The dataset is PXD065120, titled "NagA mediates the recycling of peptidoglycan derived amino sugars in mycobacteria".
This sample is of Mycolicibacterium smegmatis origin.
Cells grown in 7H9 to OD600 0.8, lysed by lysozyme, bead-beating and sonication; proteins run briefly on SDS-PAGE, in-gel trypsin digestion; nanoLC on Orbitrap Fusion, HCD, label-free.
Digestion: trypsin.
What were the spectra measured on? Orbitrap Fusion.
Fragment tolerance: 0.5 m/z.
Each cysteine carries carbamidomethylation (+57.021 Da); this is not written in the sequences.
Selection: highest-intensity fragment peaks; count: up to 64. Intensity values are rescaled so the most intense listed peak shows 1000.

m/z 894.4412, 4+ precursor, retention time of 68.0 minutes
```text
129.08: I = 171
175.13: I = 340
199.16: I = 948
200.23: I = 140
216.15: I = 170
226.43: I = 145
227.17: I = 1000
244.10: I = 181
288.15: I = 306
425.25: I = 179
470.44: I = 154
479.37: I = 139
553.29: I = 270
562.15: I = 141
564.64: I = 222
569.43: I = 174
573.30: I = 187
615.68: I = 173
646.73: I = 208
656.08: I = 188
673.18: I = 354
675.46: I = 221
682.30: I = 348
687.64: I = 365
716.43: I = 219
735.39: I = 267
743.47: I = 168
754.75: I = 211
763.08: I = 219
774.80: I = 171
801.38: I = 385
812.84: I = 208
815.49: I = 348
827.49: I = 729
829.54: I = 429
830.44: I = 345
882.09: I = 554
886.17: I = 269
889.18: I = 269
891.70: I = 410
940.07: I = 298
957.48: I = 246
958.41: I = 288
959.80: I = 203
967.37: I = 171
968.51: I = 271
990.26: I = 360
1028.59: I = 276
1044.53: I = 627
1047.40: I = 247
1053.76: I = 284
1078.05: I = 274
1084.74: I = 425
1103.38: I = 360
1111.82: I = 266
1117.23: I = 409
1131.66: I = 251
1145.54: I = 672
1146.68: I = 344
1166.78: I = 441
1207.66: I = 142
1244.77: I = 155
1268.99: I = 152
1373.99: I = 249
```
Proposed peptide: ILVNELAMRPHNSGHWTMDGAVTSQFEQHLR, probability 0.90
PTMs: none
Formula: C155H240N48O46S2
Calculated mass: 3573.7358 Da
Precursor error: -0.0 ppm
Matched intensity: 36%
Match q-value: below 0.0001
Observed mass: 3573.736 Da
Order taken from the database: V3-A21
Peak identities: 175.13 y1; 199.16 a2; 227.17 b2; 288.15 y2; 425.25 y3; 479.37 y7++; 553.29 y4; 569.43 b10++ or b5; 573.30 y9++; 682.30 y5; 829.54 y6; 957.48 y7; 1044.53 y8; 1117.23 y29+++; 1145.54 y9; 1146.68 y9 13C; 1244.77 y10; 1373.99 b25++